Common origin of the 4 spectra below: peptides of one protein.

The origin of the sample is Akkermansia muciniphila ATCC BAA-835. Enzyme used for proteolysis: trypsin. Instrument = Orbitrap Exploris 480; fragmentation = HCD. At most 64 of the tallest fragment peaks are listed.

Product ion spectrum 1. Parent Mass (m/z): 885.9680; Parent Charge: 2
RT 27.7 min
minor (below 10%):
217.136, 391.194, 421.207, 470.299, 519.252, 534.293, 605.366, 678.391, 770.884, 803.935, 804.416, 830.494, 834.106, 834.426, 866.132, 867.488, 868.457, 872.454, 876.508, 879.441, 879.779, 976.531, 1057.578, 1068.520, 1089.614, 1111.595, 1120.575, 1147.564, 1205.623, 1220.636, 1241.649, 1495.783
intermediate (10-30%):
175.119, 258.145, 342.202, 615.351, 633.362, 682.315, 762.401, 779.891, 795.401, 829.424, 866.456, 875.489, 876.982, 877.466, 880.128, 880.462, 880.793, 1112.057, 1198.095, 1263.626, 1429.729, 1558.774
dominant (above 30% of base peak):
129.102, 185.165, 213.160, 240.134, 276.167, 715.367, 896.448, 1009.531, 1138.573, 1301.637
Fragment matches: y1 175.119, y2 276.167, y3 391.194, y4 519.252, y5 682.315, y6 795.401, y7 896.448, y8 1009.531, y9 1138.573, y10 1301.637, y11 1429.729, y11²⁺ 715.367, y12 1558.774, y12²⁺ 779.891, y13²⁺ 829.424, b2 213.160, b3 342.202, b4 470.299, b5 633.362, b6 762.401, b7 875.489, b8 976.531, b9 1089.614, y12-H2O²⁺ 770.884, b5-H2O 615.351, a2 185.165, a5 605.366, internal-EK-H2O 240.134, internal-EK 258.145, internal-EKY 421.207, internal-KYEL 534.293
Proposed sequence: IVEKYELTLYQDTR, 99%

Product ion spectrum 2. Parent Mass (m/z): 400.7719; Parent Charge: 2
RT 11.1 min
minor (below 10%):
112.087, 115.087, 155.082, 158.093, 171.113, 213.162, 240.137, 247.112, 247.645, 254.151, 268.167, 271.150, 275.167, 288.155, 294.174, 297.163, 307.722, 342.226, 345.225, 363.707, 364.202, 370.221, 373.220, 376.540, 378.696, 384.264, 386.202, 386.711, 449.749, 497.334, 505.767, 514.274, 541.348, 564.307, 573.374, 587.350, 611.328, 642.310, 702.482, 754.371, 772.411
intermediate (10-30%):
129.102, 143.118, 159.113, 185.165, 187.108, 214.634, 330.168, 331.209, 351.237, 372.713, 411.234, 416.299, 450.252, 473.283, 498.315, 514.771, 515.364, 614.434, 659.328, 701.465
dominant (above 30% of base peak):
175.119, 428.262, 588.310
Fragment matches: y3 416.299, y4 515.364, y5 614.434, y5²⁺ 307.722, y6 701.465, y6²⁺ 351.237, b2 187.108, y1-H2O 129.102, y6-H2O²⁺ 342.226, b3-H2O 268.167, a2 159.113, R-NH3 immonium 112.087
Proposed sequence: VSVVLRK, 90%

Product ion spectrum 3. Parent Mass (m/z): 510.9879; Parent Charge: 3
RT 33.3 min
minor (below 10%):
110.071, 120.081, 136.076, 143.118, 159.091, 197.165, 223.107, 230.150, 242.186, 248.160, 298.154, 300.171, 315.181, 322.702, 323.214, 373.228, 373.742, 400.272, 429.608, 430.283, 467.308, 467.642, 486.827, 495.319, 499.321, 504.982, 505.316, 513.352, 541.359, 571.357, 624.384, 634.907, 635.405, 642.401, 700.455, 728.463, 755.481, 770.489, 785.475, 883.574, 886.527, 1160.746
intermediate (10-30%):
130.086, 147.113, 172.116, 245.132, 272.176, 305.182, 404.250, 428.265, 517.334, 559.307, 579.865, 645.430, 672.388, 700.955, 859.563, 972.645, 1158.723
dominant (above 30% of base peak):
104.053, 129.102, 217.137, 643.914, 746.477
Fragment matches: y1 147.113, y2 248.160, y3 305.182, y4 404.250, y5 517.334, y6 645.430, y7 746.477, y7²⁺ 373.742, y8 859.563, y8²⁺ 430.283, y9 972.645, y9²⁺ 486.827, y10 1158.723, y10²⁺ 579.865, y11²⁺ 643.914, y11³⁺ 429.608, y12²⁺ 700.455, y12³⁺ 467.308, b2 245.132, b3 373.228, b4 559.307, b5 672.388, b6 785.475, b7 886.527, b11²⁺ 642.401, y1-H2O 129.102, y1-NH3 130.086, y2-H2O 230.150, y5-H2O 499.321, y7-H2O 728.463, y10-NH3²⁺ 571.357, y11-H2O²⁺ 634.907, y11-NH3²⁺ 635.405, a2 217.137, prec-H2O³⁺ 504.982, internal-IK 242.186, internal-WI-CO 272.176, internal-WI 300.171, internal-KW 315.181, internal-IKW 428.265, M immonium 104.053, W immonium 159.091, y12³⁺ isotope 467.642, prec-H2O³⁺ isotope 505.316, y12²⁺ isotope 700.955
Proposed sequence: MIKWILTKIVGTK, 99%

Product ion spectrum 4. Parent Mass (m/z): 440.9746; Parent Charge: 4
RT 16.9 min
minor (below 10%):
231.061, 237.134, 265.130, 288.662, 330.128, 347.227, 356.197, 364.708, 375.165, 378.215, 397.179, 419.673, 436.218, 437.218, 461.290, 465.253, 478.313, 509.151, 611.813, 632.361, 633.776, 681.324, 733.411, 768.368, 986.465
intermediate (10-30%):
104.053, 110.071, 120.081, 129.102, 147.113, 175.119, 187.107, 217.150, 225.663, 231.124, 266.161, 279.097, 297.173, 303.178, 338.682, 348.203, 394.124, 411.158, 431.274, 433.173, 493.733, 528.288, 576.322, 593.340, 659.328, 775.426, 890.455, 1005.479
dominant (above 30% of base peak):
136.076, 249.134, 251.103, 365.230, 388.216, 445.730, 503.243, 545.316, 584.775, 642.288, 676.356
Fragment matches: y1 175.119, y2 303.178, y3 431.274, y4 545.316, y5 676.356, y5²⁺ 338.682, y6 775.426, y6²⁺ 388.216, y7 890.455, y7²⁺ 445.730, y8 1005.479, y8²⁺ 503.243, y9²⁺ 584.775, y10²⁺ 642.288, b2 266.161, b3 365.230, b4 478.313, b5 593.340, b5²⁺ 297.173, b7²⁺ 436.218, b8 986.465, b8²⁺ 493.733, y4-NH3 528.288, y5-NH3 659.328, y7-NH3²⁺ 437.218, y10-NH3²⁺ 633.776, b2-NH3 249.134, b3-NH3 348.203, b4-NH3 461.290, b5-NH3²⁺ 288.662, internal-DD 231.061, internal-HV 237.134, internal-DY-CO 251.103, internal-DY 279.097, internal-DDV 330.128, internal-DYD 394.124, internal-DYDD 509.151, M immonium 104.053, H immonium 110.071, Y immonium 136.076
Proposed sequence: KHVLDYDDVMNKQR, 99%

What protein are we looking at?
Protein translocase subunit SecA (secA, B2UPV6).

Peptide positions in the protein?
MIKWILTKIVGTK (1-13), IVEKYELTLYQDTR (386-399), KHVLDYDDVMNKQR (788-801), VSVVLRK (1068-1074).

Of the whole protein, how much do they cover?
The coverage comes to 48 of 1117 residues, or 4%.